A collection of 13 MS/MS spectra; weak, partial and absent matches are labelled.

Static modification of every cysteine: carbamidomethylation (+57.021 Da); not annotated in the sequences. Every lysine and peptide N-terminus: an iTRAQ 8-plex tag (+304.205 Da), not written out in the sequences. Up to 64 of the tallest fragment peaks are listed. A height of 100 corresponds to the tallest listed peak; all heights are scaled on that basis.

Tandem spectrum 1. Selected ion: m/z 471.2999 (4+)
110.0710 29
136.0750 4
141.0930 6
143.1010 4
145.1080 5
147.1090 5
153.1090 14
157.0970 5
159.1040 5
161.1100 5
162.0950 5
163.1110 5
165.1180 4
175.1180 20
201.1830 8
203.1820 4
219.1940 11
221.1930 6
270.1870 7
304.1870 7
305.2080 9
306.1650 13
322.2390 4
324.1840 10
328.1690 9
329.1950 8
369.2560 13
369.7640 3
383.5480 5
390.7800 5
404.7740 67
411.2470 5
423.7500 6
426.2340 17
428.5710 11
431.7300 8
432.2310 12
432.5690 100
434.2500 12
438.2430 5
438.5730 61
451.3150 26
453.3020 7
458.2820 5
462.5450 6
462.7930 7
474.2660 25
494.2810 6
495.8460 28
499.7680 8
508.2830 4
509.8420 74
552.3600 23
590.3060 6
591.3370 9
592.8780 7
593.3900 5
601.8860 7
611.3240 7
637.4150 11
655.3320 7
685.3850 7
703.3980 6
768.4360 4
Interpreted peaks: 305.2080: cleaved tag; 369.2560: b(1)^2+; 404.7740: b(2)^2+; 451.3150: y(1); 453.3020: b(3)^2+; 552.3600: y(2); 592.8780: b(6)-18^2+; 601.8860: b(6)^2+
Call: KAPVTPQTK
Conf.: 75%

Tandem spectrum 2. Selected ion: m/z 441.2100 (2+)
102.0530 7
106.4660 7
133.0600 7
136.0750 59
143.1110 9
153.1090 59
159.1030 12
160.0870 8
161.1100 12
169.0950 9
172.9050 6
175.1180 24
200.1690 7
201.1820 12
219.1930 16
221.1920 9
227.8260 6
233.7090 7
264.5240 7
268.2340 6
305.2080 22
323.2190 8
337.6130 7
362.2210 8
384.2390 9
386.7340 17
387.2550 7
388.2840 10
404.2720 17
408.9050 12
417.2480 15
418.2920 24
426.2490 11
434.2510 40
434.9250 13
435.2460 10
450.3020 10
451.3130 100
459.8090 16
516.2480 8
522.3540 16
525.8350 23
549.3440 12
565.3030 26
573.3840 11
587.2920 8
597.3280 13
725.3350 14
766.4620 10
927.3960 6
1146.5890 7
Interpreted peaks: no ion series assigned
Call: unidentified

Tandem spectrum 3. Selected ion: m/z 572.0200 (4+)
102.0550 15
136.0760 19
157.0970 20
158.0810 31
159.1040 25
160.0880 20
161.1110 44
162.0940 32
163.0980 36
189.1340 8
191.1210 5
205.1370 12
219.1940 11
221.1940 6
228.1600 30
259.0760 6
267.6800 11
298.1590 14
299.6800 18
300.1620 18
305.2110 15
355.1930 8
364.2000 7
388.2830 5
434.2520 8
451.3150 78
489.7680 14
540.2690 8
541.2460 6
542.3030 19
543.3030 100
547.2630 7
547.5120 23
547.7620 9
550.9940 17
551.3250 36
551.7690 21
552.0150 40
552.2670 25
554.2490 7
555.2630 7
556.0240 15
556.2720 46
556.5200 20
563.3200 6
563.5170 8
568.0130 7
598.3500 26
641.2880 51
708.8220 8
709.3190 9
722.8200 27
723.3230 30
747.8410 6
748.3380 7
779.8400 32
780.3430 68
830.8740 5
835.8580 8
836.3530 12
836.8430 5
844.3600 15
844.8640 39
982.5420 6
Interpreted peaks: 102.0550: imm. E; 136.0760: imm. Y; 267.6800: y(2)-64^2+; 299.6800: y(2)^2+; 305.2110: cleaved tag; 355.1930: y(3)-18^2+; 364.2000: y(3)^2+; 434.2520: b(1); 451.3150: y(1); 555.2630: b(6)^2+; 556.0240: precursor-64^4+; 598.3500: y(2); 641.2880: b(8)^2+; 722.8200: b(9)^2+; 723.3230: b(9)^2+ 13C; 779.8400: b(10)^2+; 844.3600: b(11)^2+
Call: EM[Oxidation]LYHDGDYNEM[Oxidation]K
Conf.: 70%

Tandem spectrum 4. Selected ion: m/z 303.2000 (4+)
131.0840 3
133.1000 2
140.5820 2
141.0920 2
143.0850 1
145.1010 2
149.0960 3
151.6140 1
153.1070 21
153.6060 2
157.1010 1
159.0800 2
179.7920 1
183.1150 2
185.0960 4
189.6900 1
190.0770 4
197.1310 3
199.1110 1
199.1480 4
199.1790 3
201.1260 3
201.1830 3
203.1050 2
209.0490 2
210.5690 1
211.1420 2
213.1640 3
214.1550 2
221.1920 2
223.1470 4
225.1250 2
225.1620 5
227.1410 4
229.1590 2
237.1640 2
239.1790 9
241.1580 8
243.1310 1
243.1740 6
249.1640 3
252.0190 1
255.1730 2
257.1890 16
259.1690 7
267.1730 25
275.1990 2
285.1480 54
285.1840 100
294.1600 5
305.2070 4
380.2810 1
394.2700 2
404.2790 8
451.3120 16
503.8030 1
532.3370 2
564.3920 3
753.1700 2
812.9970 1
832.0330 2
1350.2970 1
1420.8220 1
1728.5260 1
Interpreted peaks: no ion series assigned
Call: none found

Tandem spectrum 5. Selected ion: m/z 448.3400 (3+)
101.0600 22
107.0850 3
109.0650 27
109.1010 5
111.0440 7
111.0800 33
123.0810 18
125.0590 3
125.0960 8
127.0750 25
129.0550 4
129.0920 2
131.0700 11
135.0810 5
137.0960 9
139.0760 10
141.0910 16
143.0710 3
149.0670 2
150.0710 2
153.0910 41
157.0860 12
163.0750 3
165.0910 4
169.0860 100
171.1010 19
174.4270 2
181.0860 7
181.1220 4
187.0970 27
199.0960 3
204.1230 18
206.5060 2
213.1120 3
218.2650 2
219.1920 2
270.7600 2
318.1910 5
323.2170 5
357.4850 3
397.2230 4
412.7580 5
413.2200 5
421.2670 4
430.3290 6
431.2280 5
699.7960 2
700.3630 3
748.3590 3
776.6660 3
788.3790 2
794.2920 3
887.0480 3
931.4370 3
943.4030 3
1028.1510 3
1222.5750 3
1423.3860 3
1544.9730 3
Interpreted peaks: no ion series assigned
Call: not identified

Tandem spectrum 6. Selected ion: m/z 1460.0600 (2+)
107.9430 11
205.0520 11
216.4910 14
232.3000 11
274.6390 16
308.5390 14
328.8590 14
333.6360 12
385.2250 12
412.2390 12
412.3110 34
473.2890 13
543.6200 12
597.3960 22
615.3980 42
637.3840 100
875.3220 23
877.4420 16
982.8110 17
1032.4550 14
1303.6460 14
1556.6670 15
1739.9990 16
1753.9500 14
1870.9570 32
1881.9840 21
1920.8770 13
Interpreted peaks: no ion series assigned
Call: no peptide assigned

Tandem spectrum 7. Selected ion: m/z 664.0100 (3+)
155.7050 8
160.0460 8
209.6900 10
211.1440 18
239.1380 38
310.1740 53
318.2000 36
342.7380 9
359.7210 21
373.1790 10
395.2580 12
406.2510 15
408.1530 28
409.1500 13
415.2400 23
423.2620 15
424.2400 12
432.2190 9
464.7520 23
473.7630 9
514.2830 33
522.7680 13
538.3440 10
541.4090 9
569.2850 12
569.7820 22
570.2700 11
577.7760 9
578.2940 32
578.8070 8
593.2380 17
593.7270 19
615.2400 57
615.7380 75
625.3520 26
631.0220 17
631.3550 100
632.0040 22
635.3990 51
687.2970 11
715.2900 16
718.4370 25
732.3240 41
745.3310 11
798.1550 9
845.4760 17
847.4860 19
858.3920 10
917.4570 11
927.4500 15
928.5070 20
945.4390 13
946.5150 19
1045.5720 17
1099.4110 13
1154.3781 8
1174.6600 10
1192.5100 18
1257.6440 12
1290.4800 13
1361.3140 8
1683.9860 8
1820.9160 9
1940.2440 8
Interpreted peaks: 318.2000: y(3)^2+; 359.7210: y(4)-98^2+; 406.2510: b(1); 424.2400: y(5)-98^2+; 522.7680: y(6)^2+; 538.3440: y(2); 631.3550: precursor-98^3+; 635.3990: y(3); 718.4370: y(4)-98; 845.4760: b(6); 847.4860: y(5)-98; 927.4500: y(5)-18; 928.5070: b(7)-18; 945.4390: y(5); 946.5150: b(7); 1045.5720: b(8); 1257.6440: b(10)-98
Call: TPVDGATVET[Phospho]PSK
Conf.: 65%

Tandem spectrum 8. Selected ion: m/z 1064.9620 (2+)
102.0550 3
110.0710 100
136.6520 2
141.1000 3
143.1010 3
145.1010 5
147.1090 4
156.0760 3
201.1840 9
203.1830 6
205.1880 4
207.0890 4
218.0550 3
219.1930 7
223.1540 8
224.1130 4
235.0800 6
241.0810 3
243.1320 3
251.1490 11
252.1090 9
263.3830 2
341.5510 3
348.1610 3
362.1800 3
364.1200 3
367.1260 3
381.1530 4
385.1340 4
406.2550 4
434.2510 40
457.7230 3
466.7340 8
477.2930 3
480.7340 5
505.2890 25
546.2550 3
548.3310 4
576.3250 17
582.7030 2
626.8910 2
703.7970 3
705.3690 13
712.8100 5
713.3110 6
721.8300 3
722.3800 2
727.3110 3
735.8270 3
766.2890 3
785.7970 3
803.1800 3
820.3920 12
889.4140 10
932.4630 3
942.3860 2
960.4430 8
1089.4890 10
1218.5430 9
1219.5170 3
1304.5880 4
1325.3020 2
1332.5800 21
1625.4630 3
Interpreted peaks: 102.0550: imm. E; 110.0710: imm. H; 223.1540: internal-HL-28; 224.1130: internal-NH-28; 243.1320: internal-LE; 251.1490: internal-HL; 252.1090: internal-NH; 406.2550: a(1); 434.2510: b(1); 477.2930: a(2); 505.2890: b(2); 548.3310: a(3); 576.3250: b(3); 705.3690: b(4); 820.3920: b(5); 889.4140: b(6)-98; 960.4430: b(7)-98; 1089.4890: b(8)-98; 1218.5430: b(9)-98; 1332.5800: b(10)-98
Call: EAAEDS[Phospho]AEENHLETTV
Conf.: 98%

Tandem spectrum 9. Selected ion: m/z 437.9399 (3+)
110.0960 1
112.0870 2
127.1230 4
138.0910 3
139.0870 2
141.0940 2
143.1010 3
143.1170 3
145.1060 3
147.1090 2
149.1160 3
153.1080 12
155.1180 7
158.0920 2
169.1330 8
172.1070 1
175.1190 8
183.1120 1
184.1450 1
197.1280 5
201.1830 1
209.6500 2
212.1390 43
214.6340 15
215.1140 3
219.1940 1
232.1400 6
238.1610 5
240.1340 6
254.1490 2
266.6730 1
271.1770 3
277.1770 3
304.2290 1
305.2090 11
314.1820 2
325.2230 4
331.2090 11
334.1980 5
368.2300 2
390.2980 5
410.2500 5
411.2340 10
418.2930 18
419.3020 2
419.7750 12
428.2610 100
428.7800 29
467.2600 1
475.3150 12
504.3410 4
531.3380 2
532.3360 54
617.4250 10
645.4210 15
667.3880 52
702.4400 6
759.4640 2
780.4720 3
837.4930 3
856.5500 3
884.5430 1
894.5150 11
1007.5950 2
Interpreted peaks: no ion series assigned
Call: no reliable match

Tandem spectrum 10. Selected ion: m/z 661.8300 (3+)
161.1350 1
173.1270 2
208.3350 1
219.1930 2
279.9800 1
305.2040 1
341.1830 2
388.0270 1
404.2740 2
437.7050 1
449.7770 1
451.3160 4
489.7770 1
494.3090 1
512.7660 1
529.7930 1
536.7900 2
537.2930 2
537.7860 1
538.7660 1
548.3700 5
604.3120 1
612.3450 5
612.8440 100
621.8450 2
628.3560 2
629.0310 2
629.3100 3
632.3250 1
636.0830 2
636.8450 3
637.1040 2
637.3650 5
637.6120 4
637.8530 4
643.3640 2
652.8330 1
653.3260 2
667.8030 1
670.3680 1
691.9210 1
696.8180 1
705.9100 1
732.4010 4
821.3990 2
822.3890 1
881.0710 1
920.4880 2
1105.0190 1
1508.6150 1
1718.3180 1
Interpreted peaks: no ion series assigned
Call: no peptide assigned

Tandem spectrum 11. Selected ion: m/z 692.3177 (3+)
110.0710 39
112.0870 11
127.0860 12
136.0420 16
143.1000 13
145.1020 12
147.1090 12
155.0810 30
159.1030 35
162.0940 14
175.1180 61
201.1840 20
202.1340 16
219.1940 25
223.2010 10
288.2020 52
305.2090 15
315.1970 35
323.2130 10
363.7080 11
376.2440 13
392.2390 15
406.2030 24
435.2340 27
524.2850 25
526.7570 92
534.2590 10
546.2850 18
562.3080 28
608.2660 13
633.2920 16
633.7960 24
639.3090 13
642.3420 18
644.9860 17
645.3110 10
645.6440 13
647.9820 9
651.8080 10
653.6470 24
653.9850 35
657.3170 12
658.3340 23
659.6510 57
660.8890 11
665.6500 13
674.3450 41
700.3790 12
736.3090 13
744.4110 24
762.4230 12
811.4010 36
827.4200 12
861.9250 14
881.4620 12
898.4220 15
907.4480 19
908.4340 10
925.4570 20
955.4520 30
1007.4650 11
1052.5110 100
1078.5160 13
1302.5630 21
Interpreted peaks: no ion series assigned
Call: unassigned

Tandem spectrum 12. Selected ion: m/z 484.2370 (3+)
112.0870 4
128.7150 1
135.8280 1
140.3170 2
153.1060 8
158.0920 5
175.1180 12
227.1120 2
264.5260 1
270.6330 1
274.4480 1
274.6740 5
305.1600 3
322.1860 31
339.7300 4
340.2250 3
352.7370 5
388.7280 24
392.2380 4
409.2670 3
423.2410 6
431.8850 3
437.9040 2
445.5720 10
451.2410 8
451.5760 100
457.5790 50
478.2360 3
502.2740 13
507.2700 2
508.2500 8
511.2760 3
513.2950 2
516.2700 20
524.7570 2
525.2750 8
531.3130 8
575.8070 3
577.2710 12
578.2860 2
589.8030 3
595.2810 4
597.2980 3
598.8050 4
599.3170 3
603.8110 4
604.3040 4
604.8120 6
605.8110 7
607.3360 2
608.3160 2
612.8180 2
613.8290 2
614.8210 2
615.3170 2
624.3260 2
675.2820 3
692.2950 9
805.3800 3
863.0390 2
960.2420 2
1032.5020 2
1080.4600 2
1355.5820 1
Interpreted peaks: 112.0870: imm. R-17; 158.0920: y(1)-17; 175.1180: y(1); 274.6740: b(2)^2+; 305.1600: y(2)-17; 322.1860: y(2); 388.7280: b(4)^2+; 392.2380: b(1); 423.2410: b(5)-98^2+; 451.5760: precursor-98^3+; 478.2360: precursor-18^3+; 508.2500: y(4); 516.2700: b(7)-98^2+; 531.3130: b(2)-17; 577.2710: y(5)-98; 589.8030: b(8)-98^2+; 692.2950: y(6)-98; 805.3800: y(7)-98
Call: SRLDS[Phospho]GEFR
Conf.: 98%

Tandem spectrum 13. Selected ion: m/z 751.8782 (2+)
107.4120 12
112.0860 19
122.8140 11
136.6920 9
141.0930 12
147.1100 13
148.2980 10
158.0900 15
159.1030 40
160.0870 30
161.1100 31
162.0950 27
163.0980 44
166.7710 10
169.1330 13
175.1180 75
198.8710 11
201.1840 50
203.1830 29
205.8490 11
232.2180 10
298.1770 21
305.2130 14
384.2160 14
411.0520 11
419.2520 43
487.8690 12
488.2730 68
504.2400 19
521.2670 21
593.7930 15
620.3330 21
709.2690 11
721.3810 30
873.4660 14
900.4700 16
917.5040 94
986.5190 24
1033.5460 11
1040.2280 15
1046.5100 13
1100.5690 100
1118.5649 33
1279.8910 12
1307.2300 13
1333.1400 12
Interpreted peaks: 112.0860: imm. R-17; 158.0900: y(1)-17; 175.1180: y(1); 298.1770: internal-PVT; 305.2130: cleaved tag; 419.2520: b(1); 488.2730: b(2)-98; 504.2400: y(5)-17; 521.2670: y(5); 620.3330: y(6); 721.3810: y(7); 900.4700: y(9)-17; 917.5040: y(9); 986.5190: y(10)-98
Call: NS[Phospho]PVTVTGSTR
Conf.: 95%

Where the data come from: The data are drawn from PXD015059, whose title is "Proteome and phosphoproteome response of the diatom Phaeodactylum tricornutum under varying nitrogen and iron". Origin (species): Phaeodactylum tricornutum. Peptides were generated by digestion with trypsin. Run on LTQ Orbitrap Velos.